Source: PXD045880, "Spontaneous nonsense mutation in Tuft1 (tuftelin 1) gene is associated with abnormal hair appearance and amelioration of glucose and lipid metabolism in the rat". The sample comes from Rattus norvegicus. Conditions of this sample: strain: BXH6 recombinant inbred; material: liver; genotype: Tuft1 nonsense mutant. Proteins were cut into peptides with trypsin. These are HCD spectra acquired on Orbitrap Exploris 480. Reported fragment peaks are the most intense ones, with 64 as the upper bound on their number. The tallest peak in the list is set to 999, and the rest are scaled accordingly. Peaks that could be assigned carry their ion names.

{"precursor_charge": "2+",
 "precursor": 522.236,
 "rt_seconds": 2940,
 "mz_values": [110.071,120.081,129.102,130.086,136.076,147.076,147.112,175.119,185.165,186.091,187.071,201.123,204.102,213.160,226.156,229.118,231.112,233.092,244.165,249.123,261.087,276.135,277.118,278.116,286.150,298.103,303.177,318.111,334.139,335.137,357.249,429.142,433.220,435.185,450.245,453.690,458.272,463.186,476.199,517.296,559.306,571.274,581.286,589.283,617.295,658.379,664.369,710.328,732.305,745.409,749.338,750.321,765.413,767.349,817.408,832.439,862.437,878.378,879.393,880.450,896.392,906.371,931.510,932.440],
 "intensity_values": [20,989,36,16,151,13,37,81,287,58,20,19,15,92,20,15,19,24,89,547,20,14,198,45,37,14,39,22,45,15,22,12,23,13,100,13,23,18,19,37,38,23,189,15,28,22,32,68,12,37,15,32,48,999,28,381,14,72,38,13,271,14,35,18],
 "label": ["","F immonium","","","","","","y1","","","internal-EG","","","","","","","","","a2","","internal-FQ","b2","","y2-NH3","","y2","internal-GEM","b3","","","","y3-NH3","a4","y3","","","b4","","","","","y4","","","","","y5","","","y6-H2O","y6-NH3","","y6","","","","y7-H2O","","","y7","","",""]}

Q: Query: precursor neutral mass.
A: 1042.457 Da [(m/z − 1.00728) × 2].

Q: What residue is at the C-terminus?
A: Arginine, R.

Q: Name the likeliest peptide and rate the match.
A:
* FEGEMFQR - 0.99
Probably mixed in: LVSSVSDLPK/2 at m/z 522.80, with y1 147.112, b2 213.160, y2 244.165, y3 357.249, y5 559.306, y6 658.379, y7 745.409, y8 832.439, y9 931.510